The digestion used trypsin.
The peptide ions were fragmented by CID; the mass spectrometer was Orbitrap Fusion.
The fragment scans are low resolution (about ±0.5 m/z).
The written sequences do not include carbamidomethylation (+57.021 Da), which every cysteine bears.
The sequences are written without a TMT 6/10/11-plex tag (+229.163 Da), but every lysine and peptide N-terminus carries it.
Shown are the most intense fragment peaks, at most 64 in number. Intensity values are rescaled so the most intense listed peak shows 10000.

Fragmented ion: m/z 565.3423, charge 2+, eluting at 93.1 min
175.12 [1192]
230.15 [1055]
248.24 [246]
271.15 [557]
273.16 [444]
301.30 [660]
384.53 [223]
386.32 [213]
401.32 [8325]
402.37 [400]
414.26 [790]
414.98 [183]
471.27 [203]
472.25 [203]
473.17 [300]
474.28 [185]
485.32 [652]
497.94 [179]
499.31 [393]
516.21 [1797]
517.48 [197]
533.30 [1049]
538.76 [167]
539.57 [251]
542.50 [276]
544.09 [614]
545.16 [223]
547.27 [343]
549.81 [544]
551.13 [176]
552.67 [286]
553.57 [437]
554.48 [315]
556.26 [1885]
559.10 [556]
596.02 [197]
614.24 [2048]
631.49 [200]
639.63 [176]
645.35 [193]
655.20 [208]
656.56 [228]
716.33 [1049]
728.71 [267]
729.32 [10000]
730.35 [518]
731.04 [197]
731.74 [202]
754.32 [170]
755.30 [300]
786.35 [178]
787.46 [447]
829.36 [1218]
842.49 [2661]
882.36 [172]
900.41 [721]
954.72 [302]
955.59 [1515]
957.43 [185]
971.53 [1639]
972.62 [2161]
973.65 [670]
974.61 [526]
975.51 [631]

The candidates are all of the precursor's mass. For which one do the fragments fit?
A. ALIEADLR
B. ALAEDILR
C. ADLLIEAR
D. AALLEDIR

Answer B: ALAEDILR.

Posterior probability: 99%
Explained peaks:
| m/z | ion |
|---|---|
| 175.12 | y1 |
| 271.15 | y2-NH3 |
| 273.16 | a1 |
| 301.30 | b1 |
| 386.32 | a2 |
| 401.32 | y3 |
| 402.37 | y3 iso1 |
| 414.26 | b2 |
| 485.32 | b3 |
| 499.31 | y4-NH3 |
| 516.21 | y4 |
| 556.26 | parent-H2O 2+ |
| 614.24 | b4 |
| 716.33 | y6 |
| 729.32 | b5 |
| 730.35 | b5 iso1 |
| 829.36 | y7 |
| 842.49 | b6 |
| 955.59 | b7 |